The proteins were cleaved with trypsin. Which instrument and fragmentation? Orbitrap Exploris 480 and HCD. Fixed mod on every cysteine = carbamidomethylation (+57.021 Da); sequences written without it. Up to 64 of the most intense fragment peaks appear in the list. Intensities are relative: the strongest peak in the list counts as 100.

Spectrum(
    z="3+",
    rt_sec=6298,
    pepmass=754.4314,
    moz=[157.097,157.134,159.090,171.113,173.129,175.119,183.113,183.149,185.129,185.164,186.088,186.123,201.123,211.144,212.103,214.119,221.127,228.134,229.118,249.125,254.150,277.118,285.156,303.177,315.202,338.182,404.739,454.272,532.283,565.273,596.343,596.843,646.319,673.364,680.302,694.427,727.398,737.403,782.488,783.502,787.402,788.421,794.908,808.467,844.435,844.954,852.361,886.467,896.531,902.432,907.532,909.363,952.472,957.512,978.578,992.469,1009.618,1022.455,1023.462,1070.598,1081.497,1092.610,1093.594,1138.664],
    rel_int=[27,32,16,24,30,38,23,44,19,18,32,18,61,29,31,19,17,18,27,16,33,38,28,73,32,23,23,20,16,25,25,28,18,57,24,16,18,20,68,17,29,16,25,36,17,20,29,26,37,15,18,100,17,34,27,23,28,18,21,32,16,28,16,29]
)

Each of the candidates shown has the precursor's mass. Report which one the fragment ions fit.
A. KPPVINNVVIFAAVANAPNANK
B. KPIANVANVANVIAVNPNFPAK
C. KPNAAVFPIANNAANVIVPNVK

B, peptide KPIANVANVANVIAVNPNFPAK.

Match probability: 0.99
Fragment annotation: 201.123: y2-NH3, 254.150: b5-NH3 2+, 285.156: internal ANV, 315.202: y3, 404.739: b8 2+, 454.272: b9 2+, 596.343: b12 2+, 596.843: b12 2+ isotope, 673.364: y6, 694.427: b7, 727.398: y14 2+, 787.402: y7, 808.467: b8, 886.467: y8, 907.532: b9, 957.512: y9, 978.578: b10, 1070.598: y10, 1092.610: b11